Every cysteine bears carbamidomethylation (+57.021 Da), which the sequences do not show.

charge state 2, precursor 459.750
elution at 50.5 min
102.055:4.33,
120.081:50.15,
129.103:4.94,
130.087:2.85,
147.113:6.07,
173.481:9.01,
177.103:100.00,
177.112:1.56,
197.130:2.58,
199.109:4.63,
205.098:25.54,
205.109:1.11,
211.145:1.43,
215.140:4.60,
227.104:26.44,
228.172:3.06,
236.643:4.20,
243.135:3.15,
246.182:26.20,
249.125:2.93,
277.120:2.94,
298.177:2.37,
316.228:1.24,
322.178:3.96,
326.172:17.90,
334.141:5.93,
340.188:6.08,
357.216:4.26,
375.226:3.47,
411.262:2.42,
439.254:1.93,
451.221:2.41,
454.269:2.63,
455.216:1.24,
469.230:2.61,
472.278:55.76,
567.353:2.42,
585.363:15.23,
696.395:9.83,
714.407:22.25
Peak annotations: 147.113: y(1)+, 246.182: y(2)+, 375.226: y(3)+, 472.278: y(4)+, 236.643: y(4)++, 585.363: y(5)+, 714.407: y(6)+, 205.098: b(2)+, 334.141: b(3)+, 129.103: y(1)-H2O+, 130.087: y(1)-NH3+, 228.172: y(2)-H2O+, 357.216: y(3)-H2O+, 454.269: y(4)-H2O+, 567.353: y(5)-H2O+, 696.395: y(6)-H2O+, 177.103: a(2)+, 199.109: internal PE-CO, 211.145: internal LP, 215.140: internal EL-CO, 227.104: internal PE, 243.135: internal EL, 249.125: internal FE-CO, 277.120: internal FE, 322.178: internal ELP-H2O, 326.172: internal PEV, 340.188: internal ELP, 439.254: internal LPEV, 469.230: internal ELPE, 102.055: imm E, 120.081: imm F
Likeliest peptide: GFELPEVK 99%
PTMs: none
Calculated monoisotopic mass: 917.4858 Da
Share of listed intensity explained: 95%
Bonds covered: 6 of 7
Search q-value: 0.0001
Protein match: Large ribosomal subunit protein uL4 (rplD, Q72CH9)
Order taken from the database: G1-F2

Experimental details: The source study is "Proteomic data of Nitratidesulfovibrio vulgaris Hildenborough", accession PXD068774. Sample: Nitratidesulfovibrio vulgaris str. Hildenborough. The study examines how the sulfonamide antibiotic sulfamethoxazole (SMX) affects the physiology and proteome of the sulfate-reducing bacterium Nitratidesulfovibrio vulgaris Hildenborough, which transforms SMX anaerobically. Triplicate cultures grown on hydrogen plus acetate with sulfate, with or without 100 µM SMX, and SMX cultures grown with lactate and sulfate were harvested in stationary phase for label-free shotgun proteomics. The sample: strain: Hildenborough DSM 644; material: whole cell pellet; treatment: no sulfamethoxazole; dose: 0 µM; medium: hydrogen, acetate, sulfate; time: day 31, late stationary phase; extract: tryptic digest of crude extract. Digest: trypsin. The spectra come from Orbitrap Fusion, and fragmentation was by HCD.